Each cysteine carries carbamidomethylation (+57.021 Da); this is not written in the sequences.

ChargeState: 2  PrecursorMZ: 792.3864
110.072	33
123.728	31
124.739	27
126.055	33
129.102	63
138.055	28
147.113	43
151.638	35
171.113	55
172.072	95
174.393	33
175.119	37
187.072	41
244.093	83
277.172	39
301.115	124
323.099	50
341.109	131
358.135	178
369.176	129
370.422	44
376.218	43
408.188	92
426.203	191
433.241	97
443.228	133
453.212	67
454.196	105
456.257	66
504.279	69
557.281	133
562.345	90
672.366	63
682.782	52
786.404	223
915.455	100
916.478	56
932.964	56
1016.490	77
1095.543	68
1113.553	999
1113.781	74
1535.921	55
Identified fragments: y1-18 at 129.102, y1 at 147.113, int(GL) at 171.113, b2 at 172.072, int(GE) at 187.072, int(GEG) at 244.093, b3 at 301.115, b4-17 at 341.109, b4 at 358.135, y4 at 376.218, y5 at 433.241, b5-18 at 453.212, b5-17 at 454.196, y6 at 504.279, y13^2 at 557.281, y8 at 672.366, y10 at 786.404, y11 at 915.455, y12 at 1016.490, y13-18 at 1095.543, y13 at 1113.553
Candidate: NGEGLPTEGGPAAGASAK 0.99
Modifications: none
Formula: C65H106N20O26
Theoretical neutral mass: 1582.7587 Da
Intensity explained: 67%
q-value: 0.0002
Neutral mass: 1582.758 Da
Residues the ladder does not order: N1-G2, P11-A12, A15-A17

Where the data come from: Cleaved with trypsin. Fragmentation mode: HCD.